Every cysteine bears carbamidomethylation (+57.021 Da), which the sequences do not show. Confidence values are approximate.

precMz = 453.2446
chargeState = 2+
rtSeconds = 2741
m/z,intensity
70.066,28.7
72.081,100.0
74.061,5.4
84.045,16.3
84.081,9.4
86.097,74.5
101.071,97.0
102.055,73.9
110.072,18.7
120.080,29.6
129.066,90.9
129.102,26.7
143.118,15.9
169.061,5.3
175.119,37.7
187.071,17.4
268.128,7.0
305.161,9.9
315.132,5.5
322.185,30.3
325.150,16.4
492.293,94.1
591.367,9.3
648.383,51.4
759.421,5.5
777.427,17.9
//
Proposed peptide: GAEGVGLFR (0.99)
Modifications: none
Chemical formula: C40H64N12O12
Calculated mass: 904.4767 Da
Share of listed intensity explained: 86%
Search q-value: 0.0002
Neutral mass: 904.475 Da
Residues whose order the peaks leave open: G1-A2, G6-L7
Fragment matches:
* 72.081 = immonium V
* 84.045 = immonium E-18
* 86.097 = immonium L/I
* 101.071 = a2
* 102.055 = immonium E
* 120.080 = immonium F
* 129.066 = b2
* 169.061 = internal EG-18
* 175.119 = y1
* 187.071 = internal EG
* 305.161 = y2-17
* 315.132 = b4
* 322.185 = y2
* 492.293 = y4
* 591.367 = y5
* 648.383 = y6
* 759.421 = y7-18
* 777.427 = y7

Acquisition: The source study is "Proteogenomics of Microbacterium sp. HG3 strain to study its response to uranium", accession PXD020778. The sample comes from Microbacterium sp. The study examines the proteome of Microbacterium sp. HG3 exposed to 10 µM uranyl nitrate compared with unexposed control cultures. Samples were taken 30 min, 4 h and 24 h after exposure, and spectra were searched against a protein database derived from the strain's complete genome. Experimental condition: strain: HG3. For digestion, trypsin was used. The instrument in this experiment was Q Exactive HF.